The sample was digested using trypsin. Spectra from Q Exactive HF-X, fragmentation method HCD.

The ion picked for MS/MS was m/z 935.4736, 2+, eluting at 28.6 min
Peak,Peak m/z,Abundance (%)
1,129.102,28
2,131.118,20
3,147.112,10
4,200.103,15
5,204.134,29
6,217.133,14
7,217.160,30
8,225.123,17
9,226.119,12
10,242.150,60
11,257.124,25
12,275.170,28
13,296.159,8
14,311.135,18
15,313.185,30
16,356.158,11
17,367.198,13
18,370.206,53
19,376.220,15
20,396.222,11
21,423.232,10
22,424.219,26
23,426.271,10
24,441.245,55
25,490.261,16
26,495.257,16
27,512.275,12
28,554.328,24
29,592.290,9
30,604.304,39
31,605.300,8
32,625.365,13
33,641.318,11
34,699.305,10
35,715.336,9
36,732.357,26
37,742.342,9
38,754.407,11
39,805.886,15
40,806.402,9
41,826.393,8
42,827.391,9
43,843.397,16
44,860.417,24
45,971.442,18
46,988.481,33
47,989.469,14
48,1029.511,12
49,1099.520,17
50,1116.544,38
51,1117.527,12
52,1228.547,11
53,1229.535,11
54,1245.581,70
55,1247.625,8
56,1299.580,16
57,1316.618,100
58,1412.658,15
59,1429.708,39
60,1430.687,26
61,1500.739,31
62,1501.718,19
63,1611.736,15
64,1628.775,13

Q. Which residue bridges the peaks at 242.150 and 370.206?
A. Spacing 128.056 -> glutamine (Q), residue mass 128.059.

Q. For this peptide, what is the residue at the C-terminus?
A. Residue: lysine (K).

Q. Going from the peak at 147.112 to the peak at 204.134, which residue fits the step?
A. The step is 57.022; glycine (G) has residue mass 57.021 and matches it.

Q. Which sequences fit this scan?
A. LQQALAEQQQQNNTAGK (0.99)

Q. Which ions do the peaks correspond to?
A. 129.102 (y1-H2O) | 147.112 (y1) | 200.103 (internal QA) | 204.134 (y2) | 225.123 (b2-NH3) | 242.150 (b2) | 257.124 (internal QQ) | 275.170 (y3) | 313.185 (internal QAL) | 370.206 (b3) | 376.220 (y4) | 423.232 (b4-H2O) | 424.219 (b4-NH3) | 441.245 (b4) | 490.261 (y5) | 554.328 (b5) | 604.304 (y6) | 625.365 (b6) | 715.336 (y7-NH3) | 732.357 (y7) | 754.407 (b7) | 843.397 (y8-NH3) | 860.417 (y8) | 988.481 (y9) | 1099.520 (y10-NH3) | 1116.544 (y10) | 1228.547 (y11-NH3) | 1245.581 (y11) | 1299.580 (y12-NH3) | 1316.618 (y12) | 1429.708 (y13) | 1500.739 (y14)

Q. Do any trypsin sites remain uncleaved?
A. The peptide contains none.

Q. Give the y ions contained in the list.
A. y1, y2, y3, y4, y5, y6, y7, y8, y9, y10, y11, y12, y13 and y14.